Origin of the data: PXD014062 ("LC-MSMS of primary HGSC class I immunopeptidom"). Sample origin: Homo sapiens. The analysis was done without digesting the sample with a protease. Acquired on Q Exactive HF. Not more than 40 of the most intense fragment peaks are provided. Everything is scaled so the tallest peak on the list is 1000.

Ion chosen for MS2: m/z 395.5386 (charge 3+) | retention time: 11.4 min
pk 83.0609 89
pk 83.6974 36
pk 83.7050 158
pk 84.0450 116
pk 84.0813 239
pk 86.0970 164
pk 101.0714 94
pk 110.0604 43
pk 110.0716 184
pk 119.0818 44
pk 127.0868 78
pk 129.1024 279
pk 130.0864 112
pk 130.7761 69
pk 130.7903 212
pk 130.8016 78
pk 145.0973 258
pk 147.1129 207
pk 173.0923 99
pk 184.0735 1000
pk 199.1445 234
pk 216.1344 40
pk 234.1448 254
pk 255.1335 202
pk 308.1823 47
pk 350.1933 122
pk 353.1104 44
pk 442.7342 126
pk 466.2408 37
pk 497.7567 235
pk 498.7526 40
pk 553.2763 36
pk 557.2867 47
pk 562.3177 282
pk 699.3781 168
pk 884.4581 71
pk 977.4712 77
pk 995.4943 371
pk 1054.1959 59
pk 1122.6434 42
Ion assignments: [(84.0450, "imm Q-NH3"), (84.0813, "imm K-NH3"), (86.0970, "imm L/I"), (101.0714, "imm Q"), (110.0716, "imm H"), (129.1024, "y1-H2O"), (130.0864, "y1-NH3"), (145.0973, "a2"), (147.1129, "y1"), (173.0923, "b2"), (216.1344, "y2-H2O"), (234.1448, "y2"), (350.1933, "y7(2+)"), (442.7342, "y9(2+)"), (497.7567, "y10-H2O(2+)"), (557.2867, "y11(2+)"), (562.3177, "y6"), (699.3781, "y7"), (884.4581, "y9"), (995.4943, "y10-NH3")]
Suggested sequence: ATQNAHGTGISK
Estimated probability: 0.99
Modifications: none | Elemental formula: C48H81N17O18 | Precursor mass error: -0.5 ppm | Intensity explained: 57% | From protein: Forkhead box protein J3 (FOXJ3, Q9UPW0) | Location: 44-55 | Taxon: Homo sapiens | Observed mass: 1183.594 Da